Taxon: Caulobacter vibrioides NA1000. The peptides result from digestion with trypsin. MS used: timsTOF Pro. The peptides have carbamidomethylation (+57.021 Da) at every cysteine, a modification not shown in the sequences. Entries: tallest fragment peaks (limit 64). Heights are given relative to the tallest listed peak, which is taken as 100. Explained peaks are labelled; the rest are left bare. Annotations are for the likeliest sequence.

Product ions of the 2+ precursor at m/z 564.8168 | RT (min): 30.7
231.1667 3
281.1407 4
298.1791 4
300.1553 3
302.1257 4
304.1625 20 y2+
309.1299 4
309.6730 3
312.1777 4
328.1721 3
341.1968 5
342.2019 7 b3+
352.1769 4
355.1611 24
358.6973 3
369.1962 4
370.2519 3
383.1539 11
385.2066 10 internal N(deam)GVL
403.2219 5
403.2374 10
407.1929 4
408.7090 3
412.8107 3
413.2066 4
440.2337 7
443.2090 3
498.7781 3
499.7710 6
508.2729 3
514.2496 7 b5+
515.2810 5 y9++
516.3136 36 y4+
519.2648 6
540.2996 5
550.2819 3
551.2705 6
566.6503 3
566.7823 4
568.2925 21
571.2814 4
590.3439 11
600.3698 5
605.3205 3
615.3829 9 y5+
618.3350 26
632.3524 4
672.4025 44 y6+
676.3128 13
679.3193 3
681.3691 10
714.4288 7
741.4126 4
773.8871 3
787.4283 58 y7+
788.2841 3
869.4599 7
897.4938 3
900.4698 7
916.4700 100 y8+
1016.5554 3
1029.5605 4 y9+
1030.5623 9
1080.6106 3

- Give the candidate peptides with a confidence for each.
  VLEN(deam)GVLVER
Probability: 99%

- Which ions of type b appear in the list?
  b3 and b5.

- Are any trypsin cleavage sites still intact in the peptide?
  Zero missed sites.